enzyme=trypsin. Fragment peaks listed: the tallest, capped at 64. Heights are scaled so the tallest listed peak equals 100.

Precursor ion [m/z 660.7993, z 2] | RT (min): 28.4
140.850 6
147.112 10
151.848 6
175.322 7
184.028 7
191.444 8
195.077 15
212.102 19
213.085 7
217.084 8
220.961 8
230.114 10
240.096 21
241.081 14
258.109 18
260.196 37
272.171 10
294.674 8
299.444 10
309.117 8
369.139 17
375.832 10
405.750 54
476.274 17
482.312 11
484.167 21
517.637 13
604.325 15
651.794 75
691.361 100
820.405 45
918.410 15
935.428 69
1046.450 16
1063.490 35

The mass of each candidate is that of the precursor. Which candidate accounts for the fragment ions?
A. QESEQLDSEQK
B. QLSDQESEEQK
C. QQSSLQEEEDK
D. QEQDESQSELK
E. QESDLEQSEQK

Answer: D

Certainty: firm, 99%
Matched peaks: 147.11 y1 | 217.08 ES internal | 230.11 a2 | 240.10 b2-H2O | 241.08 b2-NH3 | 258.11 b2 | 260.20 y2 | 369.14 b3-NH3 | 476.27 y4 | 484.17 b4-NH3 | 604.33 y5 | 651.79 prec-H2O++ | 691.36 y6 | 820.41 y7 | 918.41 y8-NH3 | 935.43 y8 | 1046.45 y9-NH3 | 1063.49 y9